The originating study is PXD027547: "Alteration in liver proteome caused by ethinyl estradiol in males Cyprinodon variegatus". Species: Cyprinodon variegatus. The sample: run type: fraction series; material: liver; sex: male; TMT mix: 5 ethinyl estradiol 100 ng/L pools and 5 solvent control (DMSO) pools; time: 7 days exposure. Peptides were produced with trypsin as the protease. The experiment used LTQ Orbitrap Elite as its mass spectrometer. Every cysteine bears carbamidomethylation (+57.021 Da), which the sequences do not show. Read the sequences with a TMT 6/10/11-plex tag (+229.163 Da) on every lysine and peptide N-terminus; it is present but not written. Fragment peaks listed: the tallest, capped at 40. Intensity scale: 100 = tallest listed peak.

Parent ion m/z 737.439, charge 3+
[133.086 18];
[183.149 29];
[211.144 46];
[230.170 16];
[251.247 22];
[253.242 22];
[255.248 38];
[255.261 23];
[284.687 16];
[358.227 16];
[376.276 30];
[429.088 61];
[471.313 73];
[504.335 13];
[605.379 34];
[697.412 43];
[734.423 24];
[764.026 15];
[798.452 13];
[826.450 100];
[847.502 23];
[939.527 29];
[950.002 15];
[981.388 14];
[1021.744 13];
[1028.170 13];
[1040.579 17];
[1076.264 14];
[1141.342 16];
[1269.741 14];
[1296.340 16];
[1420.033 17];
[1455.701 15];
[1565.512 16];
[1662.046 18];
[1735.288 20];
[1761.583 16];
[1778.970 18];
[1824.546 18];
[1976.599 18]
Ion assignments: b6 = 826.45, b3 = 471.31, int(LP) = 211.14, b5 = 697.41, y3 = 605.38, y1 = 376.28, b7 = 939.53, int(LP-CO) = 183.15, y4 = 734.42, y5 = 847.50, b8 = 1040.58, whole tag = 230.17, b2 = 358.23, a6 = 798.45, y2 = 504.34
Call: GALPEELTPLILETQK
Chance of being right: 0.99
Mods: only the fixed ones | Matched intensity: 51% | Bonds covered: 11 of 15 | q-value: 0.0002 | Protein match: Electron transfer flavoprotein subunit alpha (A0A3Q2D5N0) | Protein positions: 128-143 | Measured neutral mass: 2209.295 Da | Stretches of unproven order: G1-A2, P4-E5, P9-I11